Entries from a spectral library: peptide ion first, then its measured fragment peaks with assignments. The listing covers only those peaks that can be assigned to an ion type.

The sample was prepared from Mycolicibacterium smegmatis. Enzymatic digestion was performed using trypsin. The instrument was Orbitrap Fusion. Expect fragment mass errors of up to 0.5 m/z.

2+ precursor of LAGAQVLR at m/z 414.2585
157.1 57 a2 or y1-H2O
175.1 29 y1
185.1 21 b2
242.2 12 b3
271.2 9 y2-NH3
288.2 10 y2
370.2 3 y3-NH3
387.3 16 y3
441.3 3 b5
498.3 6 y4-NH3
515.4 14 y4
516.4 3 y4 iso1
586.3 6 y5
587.5 3 y5 iso1
643.5 100 y6
644.4 21 y6 iso1
697.5 2 y7-NH3
698.3 1 y7-NH3 iso1
714.5 60 y7
715.5 19 y7 iso1
Est. probability: 99%

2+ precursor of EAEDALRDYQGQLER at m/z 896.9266
173.0 10 a2
175.1 55 y1
587.3 32 b10-H2O(2+)
675.0 83 y11(2+)
730.4 23 y6
732.5 23 y12(2+)
785.4 15 b7
832.5 30 y14(2+)
888.3 100 precursor-H2O(2+)
893.5 28 y7
900.4 20 b8
1046.5 16 b9-NH3
Est. probability: 99%